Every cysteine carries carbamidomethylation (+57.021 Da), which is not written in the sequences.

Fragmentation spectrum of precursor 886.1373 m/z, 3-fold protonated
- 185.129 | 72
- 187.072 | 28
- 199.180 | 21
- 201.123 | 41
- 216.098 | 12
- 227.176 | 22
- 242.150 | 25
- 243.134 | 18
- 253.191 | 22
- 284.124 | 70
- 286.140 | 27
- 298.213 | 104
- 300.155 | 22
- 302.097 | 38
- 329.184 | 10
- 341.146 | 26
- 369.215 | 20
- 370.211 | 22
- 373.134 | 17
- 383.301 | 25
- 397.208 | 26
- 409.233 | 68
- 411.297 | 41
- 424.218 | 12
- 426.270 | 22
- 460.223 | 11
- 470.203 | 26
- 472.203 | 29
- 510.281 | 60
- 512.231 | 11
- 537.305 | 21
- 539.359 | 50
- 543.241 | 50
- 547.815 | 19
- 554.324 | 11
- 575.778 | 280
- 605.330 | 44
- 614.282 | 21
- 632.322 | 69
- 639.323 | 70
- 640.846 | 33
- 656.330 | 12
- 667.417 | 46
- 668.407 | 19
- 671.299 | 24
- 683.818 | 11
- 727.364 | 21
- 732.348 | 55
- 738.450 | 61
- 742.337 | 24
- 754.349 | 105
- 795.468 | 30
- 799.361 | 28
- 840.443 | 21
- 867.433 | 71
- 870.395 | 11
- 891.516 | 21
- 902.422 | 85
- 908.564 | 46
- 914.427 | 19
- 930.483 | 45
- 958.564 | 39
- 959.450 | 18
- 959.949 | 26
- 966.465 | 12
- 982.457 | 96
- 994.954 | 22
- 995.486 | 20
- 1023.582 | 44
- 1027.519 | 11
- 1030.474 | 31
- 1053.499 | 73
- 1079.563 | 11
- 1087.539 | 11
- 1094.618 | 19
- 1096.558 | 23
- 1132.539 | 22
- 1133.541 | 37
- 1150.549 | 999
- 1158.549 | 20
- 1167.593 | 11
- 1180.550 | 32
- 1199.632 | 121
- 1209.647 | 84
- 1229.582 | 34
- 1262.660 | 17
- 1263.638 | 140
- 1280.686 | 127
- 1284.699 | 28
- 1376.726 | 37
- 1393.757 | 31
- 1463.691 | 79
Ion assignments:
185.129,b2
187.072,int. DA
199.180,int. LL-CO
227.176,int. LL
242.150,int. LQ
284.124,int. PAD
286.140,int. GLD
298.213,b3
300.155,int. LDA
302.097,int. DAD
370.211,int. LQQ
373.134,int. DADA
383.301,a4
397.208,int. LPAD
409.233,y3
411.297,b4
426.270,int. ALLQ
510.281,y4
539.359,b5
575.778,y10^2+
632.322,y11^2+
639.323,y5
667.417,b6
738.450,b7
754.349,y6
795.468,b8
867.433,y7
908.564,b9
982.457,y8
995.486,y19^2+
1023.582,b10
1053.499,y9
1094.618,b11
1132.539,y10-H2O
1133.541,y10-NH3
1150.549,y10
1209.647,b12
1262.660,b13-H2O
1263.638,y11
1280.686,b13
1376.726,y12
1393.757,b14
Best candidate: LALLQQAGLDADALLPADIDETPHR (99%)
Formula: C116H190N32O39
Mass error: +1.2 ppm
Protein match: dTTP/UTP pyrophosphatase (maf, A0ABX6EGI0)
Residues: 22-46
Order not shown by the fragments: L1-A2, P23-R25

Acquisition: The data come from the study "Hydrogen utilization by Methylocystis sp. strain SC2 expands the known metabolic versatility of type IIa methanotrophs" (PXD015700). The sample derives from Methylocystis hydrogenophila. Conditions of this sample: strain: SC2; material: cells. Proteins were proteolysed with trypsin. Acquired on Q Exactive.